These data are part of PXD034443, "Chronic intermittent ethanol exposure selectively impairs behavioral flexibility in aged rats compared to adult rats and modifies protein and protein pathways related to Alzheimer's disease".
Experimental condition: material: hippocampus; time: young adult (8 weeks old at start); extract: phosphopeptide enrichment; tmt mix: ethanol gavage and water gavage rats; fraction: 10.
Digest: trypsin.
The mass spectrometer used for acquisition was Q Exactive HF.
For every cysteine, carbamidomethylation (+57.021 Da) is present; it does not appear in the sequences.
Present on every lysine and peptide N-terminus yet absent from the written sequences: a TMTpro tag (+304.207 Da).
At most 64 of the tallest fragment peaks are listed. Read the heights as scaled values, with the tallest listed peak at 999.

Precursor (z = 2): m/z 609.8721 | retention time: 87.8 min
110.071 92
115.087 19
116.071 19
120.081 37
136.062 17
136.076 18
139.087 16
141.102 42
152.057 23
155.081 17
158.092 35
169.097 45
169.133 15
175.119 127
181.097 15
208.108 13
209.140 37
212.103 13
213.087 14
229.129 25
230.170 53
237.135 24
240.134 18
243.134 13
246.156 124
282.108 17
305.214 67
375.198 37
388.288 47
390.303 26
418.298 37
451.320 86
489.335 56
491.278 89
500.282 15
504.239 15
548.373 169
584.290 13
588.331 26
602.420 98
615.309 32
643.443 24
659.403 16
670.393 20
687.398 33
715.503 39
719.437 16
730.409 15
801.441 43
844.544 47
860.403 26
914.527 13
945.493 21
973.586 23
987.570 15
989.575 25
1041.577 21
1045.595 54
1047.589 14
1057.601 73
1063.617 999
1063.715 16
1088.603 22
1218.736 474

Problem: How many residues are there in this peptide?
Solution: The peptide is 8 residues long.

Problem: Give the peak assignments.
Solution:
y1-NH3 158.092
y1 175.119
y2-NH3 229.129
y2 246.156
whole tag 305.214
y3 375.198
a1 390.303
b1 418.298
b2 489.335
y4 504.239
b3 602.420
b4 715.503
y6 730.409
y7 801.441
b5 844.544
b6 973.586
precursor 1218.736

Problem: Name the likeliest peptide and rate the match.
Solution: IALLEEAR (prob. 90%); else LALLEEAR (prob. 10%)
The I/L forms fit the peaks equally well.